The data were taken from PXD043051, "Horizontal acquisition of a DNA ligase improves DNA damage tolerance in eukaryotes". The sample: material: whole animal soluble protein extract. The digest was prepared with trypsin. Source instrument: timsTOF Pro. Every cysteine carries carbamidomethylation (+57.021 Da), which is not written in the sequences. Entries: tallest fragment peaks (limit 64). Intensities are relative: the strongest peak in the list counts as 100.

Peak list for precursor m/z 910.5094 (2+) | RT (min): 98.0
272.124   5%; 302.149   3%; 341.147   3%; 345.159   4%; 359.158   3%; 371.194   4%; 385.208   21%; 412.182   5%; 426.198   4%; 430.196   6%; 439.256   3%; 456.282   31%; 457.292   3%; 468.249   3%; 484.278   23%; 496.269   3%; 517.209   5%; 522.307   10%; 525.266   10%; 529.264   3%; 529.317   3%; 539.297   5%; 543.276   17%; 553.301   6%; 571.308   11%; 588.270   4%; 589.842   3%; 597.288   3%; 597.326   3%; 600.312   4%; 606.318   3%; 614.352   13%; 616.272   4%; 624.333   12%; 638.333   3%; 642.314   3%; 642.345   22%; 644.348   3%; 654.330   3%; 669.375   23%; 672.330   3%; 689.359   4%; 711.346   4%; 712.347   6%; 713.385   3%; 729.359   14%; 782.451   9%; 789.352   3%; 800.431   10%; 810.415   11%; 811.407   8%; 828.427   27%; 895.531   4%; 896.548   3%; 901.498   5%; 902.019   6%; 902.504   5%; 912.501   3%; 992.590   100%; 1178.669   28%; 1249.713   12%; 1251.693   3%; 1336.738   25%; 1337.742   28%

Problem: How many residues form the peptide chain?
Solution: The peptide has 16 residues.

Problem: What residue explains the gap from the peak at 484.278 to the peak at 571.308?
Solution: They sit 87.030 apart, and that matches serine (S) (residue mass 87.032).

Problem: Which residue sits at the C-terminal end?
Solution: R (arginine).

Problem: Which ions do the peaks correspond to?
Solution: 992.590 (y8), 456.282 (a5), 1178.669 (y9), 1337.742 (y11 13C), 828.427 (b8), 1336.738 (y11), 669.375 (y5), 484.278 (b5), 642.345 (b7), 385.208 (b4), 614.352 (a7), 1249.713 (y10), 624.333 (b7-H2O), 810.415 (b8-H2O), 571.308 (b6), 800.431 (a8), 522.307 (y4), 782.451 (y6), 553.301 (b6-H2O), 901.498 (parent-H2O^2), 272.124 (int. VDG), 895.531 (y7), 345.159 (int. SAW), 371.194 (int. VDGV), 589.842 (y9^2), 359.158 (int. DGVS)

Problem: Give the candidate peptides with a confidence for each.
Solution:
#1 LVDGVSAWPLIFYALR, 99%

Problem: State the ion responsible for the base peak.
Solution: Assignment for m/z 992.590: y8, i.e. the last 8 residues (PLIFYALR), charge 1+.